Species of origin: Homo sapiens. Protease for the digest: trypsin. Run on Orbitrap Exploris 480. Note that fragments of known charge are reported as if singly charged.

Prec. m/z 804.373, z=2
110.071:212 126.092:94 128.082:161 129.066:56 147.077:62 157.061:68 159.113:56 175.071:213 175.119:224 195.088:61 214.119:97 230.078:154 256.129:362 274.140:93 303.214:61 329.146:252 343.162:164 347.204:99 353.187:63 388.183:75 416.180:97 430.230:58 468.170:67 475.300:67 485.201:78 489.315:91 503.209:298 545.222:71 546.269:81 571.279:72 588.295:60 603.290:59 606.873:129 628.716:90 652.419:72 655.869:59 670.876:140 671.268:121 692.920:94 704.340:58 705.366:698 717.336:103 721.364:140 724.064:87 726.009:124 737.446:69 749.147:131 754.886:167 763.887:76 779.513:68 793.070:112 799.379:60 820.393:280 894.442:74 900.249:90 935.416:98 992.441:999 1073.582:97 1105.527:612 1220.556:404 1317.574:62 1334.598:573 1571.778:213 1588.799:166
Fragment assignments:
ion	m/z
y10	1220.556
y11	1334.598
y12++	717.336
b2	175.071
b3	274.140
b4	388.183
y11-NH3	1317.574
b2-H2O	157.061
b3-H2O	256.129
b5-NH3	485.201
a2	147.077
First choice: SSVNNQPSMKEESK(+43.01)
How sure: very weak, 35%